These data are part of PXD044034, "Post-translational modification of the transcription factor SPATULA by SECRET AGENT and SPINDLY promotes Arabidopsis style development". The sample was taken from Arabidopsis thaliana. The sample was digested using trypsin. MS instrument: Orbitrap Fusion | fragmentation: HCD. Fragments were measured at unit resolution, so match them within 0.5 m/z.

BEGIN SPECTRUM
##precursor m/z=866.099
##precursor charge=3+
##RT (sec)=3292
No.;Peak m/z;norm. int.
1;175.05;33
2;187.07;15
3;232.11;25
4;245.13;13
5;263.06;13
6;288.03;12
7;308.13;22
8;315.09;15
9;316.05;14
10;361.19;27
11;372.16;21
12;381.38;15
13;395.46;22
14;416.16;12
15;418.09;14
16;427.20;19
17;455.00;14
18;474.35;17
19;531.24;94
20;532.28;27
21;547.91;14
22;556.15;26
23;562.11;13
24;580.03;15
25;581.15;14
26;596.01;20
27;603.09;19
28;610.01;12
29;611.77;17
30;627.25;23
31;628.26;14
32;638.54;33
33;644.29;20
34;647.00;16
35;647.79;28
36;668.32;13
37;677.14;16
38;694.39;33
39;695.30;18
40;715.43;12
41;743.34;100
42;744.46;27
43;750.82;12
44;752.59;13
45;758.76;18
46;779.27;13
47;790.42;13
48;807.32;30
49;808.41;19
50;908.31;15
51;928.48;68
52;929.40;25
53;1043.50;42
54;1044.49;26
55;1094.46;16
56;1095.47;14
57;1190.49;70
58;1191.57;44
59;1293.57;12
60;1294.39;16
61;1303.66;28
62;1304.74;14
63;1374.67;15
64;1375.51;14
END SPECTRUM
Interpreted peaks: {"y1": 175.05, "y3": 418.09, "y4": 531.24, "y6": 743.34, "y6++": 372.16, "y8": 928.48, "y9": 1043.50, "y10": 1190.49, "y11": 1303.66, "y12": 1374.67, "b3": 308.13, "b7": 694.39, "b9": 908.31, "b11": 1094.46, "b11++": 547.91, "b12++": 611.77, "b13": 1293.57, "b13++": 647.79, "b13-H2O++": 638.54, "b8 or y14-H2O++": 807.32, "y4 isotope": 532.28, "b7 isotope": 695.30, "y6 isotope": 744.46, "y8 isotope": 929.40, "y10 isotope": 1191.57, "y11 isotope": 1304.74, "y12 isotope": 1375.51}
Proposed peptide: IGHSNANITGEQALFDGQPDLKDR (confidence 99%)
Chemical formula: C110H174N34O39
Calculated mass: 2595.2677 Da
Intensity explained: 59%
Cleavages seen: 13 of 23
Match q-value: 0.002
Measured neutral mass: 2595.275 Da
Cleavage: one end was not made by the enzyme
Residues whose order the peaks leave open: I1-H3, S4-N7, I8-T9, G10-E11, G17-Q18, P19-D20, K22-D23